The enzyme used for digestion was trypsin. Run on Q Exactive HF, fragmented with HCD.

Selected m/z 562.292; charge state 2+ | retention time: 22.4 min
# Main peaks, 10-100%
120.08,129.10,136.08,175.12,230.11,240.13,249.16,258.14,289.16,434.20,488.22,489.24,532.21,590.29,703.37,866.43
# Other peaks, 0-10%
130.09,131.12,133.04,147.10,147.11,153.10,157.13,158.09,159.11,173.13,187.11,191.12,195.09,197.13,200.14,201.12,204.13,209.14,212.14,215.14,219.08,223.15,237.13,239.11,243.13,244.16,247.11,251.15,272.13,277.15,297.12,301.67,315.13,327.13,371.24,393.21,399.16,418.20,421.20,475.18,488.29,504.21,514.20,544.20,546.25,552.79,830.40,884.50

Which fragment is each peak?
175.12 = y1 +R; 289.16 = y2 +N; 418.20 = y3 +E; 489.24 = y4 +A; 590.29 = y5 +T; 703.37 = y6 +I; 866.43 = y7 +Y; 258.14 = b3 +GSI; 421.20 = b4 +Y; 158.09 = y1-NH3; 272.13 = y2-NH3; 240.13 = b3-H2O; 393.21 = a4; 136.08 = imm Y

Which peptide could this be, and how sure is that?
GSIYITAENR, near certain

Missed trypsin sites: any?
None present.

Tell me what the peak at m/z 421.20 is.
m/z 421.20 corresponds to b4, i.e. the first 4 residues (GSIY), charge 1+.

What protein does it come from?
Mucin-2 (Fcgbpl1, E9PVG8), residues 2117 to 2126.